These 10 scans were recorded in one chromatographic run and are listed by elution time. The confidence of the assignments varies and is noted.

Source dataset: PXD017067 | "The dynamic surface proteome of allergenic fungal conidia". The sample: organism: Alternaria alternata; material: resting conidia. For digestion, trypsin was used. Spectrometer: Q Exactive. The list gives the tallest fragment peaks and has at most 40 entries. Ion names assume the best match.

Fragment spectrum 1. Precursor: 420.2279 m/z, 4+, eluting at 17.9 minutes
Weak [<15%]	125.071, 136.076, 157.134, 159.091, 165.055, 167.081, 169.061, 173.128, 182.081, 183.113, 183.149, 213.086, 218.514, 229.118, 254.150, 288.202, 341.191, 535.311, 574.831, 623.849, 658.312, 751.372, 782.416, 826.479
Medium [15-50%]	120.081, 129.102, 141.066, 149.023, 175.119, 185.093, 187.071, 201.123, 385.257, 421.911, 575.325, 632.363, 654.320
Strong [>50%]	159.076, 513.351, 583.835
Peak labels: 175.119 (y1 +R), 288.202 (y2 +L), 385.257 (y3 +P), 513.351 (y4 +K), 826.479 (y7 +PTD), 535.311 (y9++ +SR), 583.835 (y10++ +P), 632.363 (y11++ +P), 421.911 (y11+++), 187.071 (b2 +DA), 574.831 (y10-H2O++), 575.325 (y10-NH3++), 623.849 (y11-NH3++), 169.061 (b2-H2O), 159.076 (a2), 167.081 (internal PS-H2O), 185.093 (internal PS), 201.123 (internal ID-CO), 213.086 (internal DP), 229.118 (internal ID), 341.191 (internal PSR), 654.320 (internal PSRPTD)
Plausible peptides:
1) DAIDPPSRPTDKPLR [0.99]
Explained intensity: 71% | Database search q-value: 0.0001

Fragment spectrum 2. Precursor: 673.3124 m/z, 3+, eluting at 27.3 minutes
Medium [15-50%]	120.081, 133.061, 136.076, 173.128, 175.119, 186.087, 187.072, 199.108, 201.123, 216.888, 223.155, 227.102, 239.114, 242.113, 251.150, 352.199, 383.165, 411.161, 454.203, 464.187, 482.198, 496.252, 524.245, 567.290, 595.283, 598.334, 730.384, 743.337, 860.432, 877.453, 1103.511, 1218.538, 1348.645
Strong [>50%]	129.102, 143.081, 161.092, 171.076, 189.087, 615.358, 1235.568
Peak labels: 133.061 (y1 +N), 615.358 (y5), 730.384 (y6 +D), 877.453 (y7 +F), 1235.568 (y11), 1348.645 (y12 +L), 189.087 (b2 +ST), 598.334 (y5-NH3), 860.432 (y7-NH3), 1103.511 (y9-H2O), 1218.538 (y11-NH3), 171.076 (b2-H2O), 242.113 (b3-H2O), 161.092 (a2), 187.072 (internal GE), 223.155 (internal HL-CO), 239.114 (internal TH), 251.150 (internal HL), 352.199 (internal THL), 411.161 (internal GDTH), 120.081 (immonium F)
Plausible peptides:
1) STAGDTHLGGEDFDNRLVN [0.90]
Explained intensity: 58% | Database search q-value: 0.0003

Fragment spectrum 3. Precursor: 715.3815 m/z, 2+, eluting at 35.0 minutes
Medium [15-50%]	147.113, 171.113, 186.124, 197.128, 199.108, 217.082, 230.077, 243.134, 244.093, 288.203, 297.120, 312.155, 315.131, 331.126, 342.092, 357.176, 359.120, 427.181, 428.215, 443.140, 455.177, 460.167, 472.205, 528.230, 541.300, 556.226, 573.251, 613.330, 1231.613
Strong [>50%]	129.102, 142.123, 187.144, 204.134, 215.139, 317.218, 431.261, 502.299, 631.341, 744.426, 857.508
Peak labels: 147.113 (y1 +K), 204.134 (y2 +G), 317.218 (y3 +L), 431.261 (y4 +N), 502.299 (y5 +A), 631.341 (y6 +E), 744.426 (y7 +I), 857.508 (y8 +L), 215.139 (b2 +IT), 573.251 (b5 +DNE), 129.102 (y1-H2O), 186.124 (y2-H2O), 613.330 (y6-H2O), 197.128 (b2-H2O), 312.155 (b3-H2O), 427.181 (b4-NH3), 556.226 (b5-NH3), 187.144 (a2), 171.113 (internal LG), 217.082 (internal TD), 230.077 (internal DN), 243.134 (internal EL), 244.093 (internal NE), 297.120 (internal EAN-H2O), 315.131 (internal EAN), 331.126 (internal TDN), 357.176 (internal NEL), 359.120 (internal DNE), 428.215 (internal IEAN), 460.167 (internal TDNE), 472.205 (internal DNEL)
Plausible peptides:
1) ITDNELIEANLGK [0.99]
Explained intensity: 84% | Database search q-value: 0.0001

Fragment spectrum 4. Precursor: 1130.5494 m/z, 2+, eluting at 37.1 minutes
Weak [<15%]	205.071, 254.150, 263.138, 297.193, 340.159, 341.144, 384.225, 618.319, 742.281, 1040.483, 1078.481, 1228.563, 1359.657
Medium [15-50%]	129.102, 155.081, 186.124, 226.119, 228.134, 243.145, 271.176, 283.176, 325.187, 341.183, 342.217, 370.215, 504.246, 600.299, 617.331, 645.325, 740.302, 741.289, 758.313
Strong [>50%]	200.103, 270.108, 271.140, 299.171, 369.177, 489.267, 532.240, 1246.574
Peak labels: 489.267 (y5), 1078.481 (y11), 1246.574 (y13 +PA), 1359.657 (y14 +I), 200.103 (b3 +AGA), 299.171 (b4 +V), 600.299 (y6-H2O), 1228.563 (y13-H2O), 271.176 (a4), 226.119 (internal APG), 228.134 (internal GAV), 270.108 (internal PGD), 283.176 (internal PGK), 325.187 (internal VAPG), 340.159 (internal PAGN), 341.144 (internal APGD), 369.177 (internal PGDV), 384.225 (internal PGKT), 532.240 (internal PGDVY), 645.325 (internal PGDVYI)
Plausible peptides:
1) AGAVAPGDVYIPAGNTGMEPGKTS [0.90]
Explained intensity: 60% | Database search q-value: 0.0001

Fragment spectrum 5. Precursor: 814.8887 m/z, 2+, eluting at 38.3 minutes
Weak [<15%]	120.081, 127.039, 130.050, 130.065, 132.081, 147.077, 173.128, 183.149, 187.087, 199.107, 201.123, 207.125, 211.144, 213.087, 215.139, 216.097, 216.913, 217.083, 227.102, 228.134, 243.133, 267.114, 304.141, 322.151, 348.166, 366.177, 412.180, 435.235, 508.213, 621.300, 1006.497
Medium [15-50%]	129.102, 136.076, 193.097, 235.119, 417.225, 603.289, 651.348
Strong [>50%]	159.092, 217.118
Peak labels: 217.118 (y2 +PT), 651.348 (y6), 199.107 (y2-H2O), 603.289 (y12-NH3++), 193.097 (a2), 173.128 (internal SL-CO), 183.149 (internal LP-CO), 201.123 (internal SL), 207.125 (internal PH-CO), 211.144 (internal LP), 216.097 (internal TN), 227.102 (internal EP), 228.134 (internal NL), 235.119 (internal PH), 304.141 (internal PHS-H2O), 322.151 (internal PHS), 435.235 (internal PHSL), 136.076 (immonium Y), 159.092 (immonium W)
Plausible peptides:
1) GYWGTNLGEPHSLPT [0.55]
2) another sequence or form [0.45]

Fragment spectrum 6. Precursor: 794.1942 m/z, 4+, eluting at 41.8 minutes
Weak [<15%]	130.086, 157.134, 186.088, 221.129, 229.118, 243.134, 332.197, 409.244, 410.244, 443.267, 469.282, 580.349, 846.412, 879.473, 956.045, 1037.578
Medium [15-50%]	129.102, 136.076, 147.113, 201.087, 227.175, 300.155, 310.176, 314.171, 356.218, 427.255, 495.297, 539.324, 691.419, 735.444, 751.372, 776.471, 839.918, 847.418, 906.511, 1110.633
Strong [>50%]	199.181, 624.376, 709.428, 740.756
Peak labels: 147.113 (y1 +K), 310.176 (y2 +Y), 409.244 (y3 +V), 735.444 (y12++), 1110.633 (y19++), 740.756 (y19+++), 227.175 (b2 +LL), 356.218 (b3 +E), 427.255 (b4 +A), 129.102 (y1-H2O), 130.086 (y1-NH3), 199.181 (a2), 300.155 (internal AID), 314.171 (internal LEA), 136.076 (immonium Y)
Plausible peptides:
1) LLEAIDAIDPPSRPTDKPLRLPLQDVYK [0.90]
Explained intensity: 44% | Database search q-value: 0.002

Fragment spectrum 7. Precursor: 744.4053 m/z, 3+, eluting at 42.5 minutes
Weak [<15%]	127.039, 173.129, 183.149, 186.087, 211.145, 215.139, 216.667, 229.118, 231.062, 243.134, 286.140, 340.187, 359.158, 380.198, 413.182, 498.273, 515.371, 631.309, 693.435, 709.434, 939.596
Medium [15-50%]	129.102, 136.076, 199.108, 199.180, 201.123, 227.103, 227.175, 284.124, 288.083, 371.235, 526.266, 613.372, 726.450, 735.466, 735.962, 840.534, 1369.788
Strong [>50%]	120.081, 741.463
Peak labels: 515.371 (y4), 741.463 (y6 +PE), 371.235 (y6++), 840.534 (y7 +V), 939.596 (y8 +V), 1369.788 (y12), 227.175 (b2 +IL), 129.102 (y1-H2O), 199.180 (a2), 284.124 (internal PEG), 120.081 (immonium F), 136.076 (immonium Y)
Plausible peptides:
1) ILENYQTPEGFVVPEVLRK [0.90]
Explained intensity: 46% | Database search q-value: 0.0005

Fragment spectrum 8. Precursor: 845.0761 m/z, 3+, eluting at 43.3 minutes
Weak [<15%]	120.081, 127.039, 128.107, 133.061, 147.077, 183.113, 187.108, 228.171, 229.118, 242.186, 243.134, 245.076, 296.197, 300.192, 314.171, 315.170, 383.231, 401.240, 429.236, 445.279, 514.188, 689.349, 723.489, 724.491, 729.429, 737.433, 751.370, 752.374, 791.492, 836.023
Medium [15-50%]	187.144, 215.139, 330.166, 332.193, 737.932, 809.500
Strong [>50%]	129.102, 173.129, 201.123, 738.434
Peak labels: 133.061 (y1 +N), 332.193 (y3 +KA), 445.279 (y4 +L), 689.349 (y6 +DE), 201.123 (b2 +SI), 300.192 (b3 +V), 401.240 (b4 +T), 315.170 (y3-NH3), 183.113 (b2-H2O), 383.231 (b4-H2O), 173.129 (a2), 330.166 (internal TLD), 429.236 (internal VTLD)
Plausible peptides:
1) SIVTLDVKPWDDETNMDELKAN [0.90]
Explained intensity: 41% | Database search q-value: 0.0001

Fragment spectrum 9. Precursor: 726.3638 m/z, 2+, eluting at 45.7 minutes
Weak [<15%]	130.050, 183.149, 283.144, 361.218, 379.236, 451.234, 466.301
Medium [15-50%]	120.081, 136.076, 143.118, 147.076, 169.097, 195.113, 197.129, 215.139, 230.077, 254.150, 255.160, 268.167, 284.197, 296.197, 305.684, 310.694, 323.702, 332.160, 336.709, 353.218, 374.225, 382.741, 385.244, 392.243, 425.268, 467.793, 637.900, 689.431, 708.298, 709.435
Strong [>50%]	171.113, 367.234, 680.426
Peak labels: 147.076 (y1 +Q), 171.113 (b2 +AV), 284.197 (b3 +I), 385.244 (b4 +T), 130.050 (y1-NH3), 367.234 (b4-H2O), 466.301 (b5-H2O), 143.118 (a2), 268.167 (internal VPA), 332.160 (internal PAY), 708.298 (internal PAYFND), 120.081 (immonium F), 136.076 (immonium Y)
Plausible peptides:
1) AVITVPAYFNDNQ [0.55]
2) another sequence or form [0.45]

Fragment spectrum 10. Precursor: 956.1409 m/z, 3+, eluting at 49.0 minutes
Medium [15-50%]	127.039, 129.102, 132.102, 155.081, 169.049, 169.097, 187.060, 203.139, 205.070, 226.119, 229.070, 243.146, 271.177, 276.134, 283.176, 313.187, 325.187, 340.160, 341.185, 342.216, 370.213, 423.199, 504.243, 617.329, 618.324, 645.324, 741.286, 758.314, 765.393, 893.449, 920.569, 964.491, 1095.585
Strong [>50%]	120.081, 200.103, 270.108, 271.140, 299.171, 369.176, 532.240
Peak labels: 132.102 (y1 +L), 203.139 (y2 +A), 1095.585 (y10), 200.103 (b3 +AGA), 299.171 (b4 +V), 370.213 (b5 +A), 313.187 (y3-H2O), 271.177 (a4), 342.216 (a5), 226.119 (internal APG), 270.108 (internal PGD), 283.176 (internal PGK), 325.187 (internal VAPG), 340.160 (internal PAGN), 369.176 (internal PGDV), 532.240 (internal PGDVY), 618.324 (internal PGKTSF), 645.324 (internal PGDVYI), 120.081 (immonium F)
Plausible peptides:
1) AGAVAPGDVYIPAGNTGMEPGKTSFFQAL [0.60]
2) another sequence or form [0.40]